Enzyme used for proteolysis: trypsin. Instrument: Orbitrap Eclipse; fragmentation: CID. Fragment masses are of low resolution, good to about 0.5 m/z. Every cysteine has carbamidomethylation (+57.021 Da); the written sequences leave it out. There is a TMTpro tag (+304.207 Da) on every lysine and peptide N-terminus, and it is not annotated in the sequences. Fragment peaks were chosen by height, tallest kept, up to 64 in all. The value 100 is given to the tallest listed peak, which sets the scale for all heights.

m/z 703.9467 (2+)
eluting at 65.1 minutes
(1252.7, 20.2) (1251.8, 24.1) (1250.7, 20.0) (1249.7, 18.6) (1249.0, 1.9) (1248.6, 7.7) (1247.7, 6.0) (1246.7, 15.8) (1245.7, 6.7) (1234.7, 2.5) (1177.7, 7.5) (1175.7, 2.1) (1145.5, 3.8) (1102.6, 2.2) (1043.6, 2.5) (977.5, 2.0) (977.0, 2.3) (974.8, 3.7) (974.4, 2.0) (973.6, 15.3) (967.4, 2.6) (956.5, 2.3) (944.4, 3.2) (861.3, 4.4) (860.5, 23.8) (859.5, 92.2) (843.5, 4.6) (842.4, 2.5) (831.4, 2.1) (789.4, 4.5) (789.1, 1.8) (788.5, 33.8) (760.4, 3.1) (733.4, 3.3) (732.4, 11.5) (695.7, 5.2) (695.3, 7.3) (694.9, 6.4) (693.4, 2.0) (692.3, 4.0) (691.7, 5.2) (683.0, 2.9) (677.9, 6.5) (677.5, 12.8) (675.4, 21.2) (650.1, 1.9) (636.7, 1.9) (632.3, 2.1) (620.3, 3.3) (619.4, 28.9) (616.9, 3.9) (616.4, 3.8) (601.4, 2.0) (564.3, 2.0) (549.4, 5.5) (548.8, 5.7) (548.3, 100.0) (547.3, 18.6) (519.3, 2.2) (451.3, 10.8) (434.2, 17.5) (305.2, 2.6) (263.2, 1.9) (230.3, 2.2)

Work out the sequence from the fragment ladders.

Precursor (2+) at m/z 703.9467: neutral mass 1405.879 Da.

Stepping through the y ions from the C-terminus, beginning from water plus a proton (19.018):
y1 451.3: +432.3 = K(+304.21)
y2 548.3: +97.0 = P
y3 619.4: +71.1 = A
y4 732.4: +113.0 = L/I
y6 973.6: +241.2 = maybe L/I + Q; order not shown
Remaining mass between the last y ion and MH+: 433.3 = E with the terminal +304.21

b series, N-terminal end first, starting from the mass of a proton (1.007):
b1 434.2: +433.2 = E with the terminal +304.21
b2 547.3: +113.1 = L/I
b3 675.4: +128.1 = Q
b4 788.5: +113.1 = L/I
b5 859.5: +71.0 = A
From the last b ion to the whole peptide (MH+ - H2O): 529.4 = maybe K(+304.21) + P; order not shown

The sequence assigned to this spectrum is EIQLAPK, and its computed mass is 1405.879 Da. Caveat: nothing in these steps tells L from I.

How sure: almost certain, 99%
Marked peaks: 434.2 b1+ | 451.3 y1+ | 519.3 a2+ | 547.3 b2+ | 548.3 y2+ | 601.4 y3-H2O+ | 619.4 y3+ | 620.3 y3+ iso1 | 675.4 b3+ | 732.4 y4+ | 733.4 y4+ iso1 | 788.5 b4+ | 842.4 b5-NH3+ | 843.5 y5-NH3+ | 859.5 b5+ | 973.6 y6+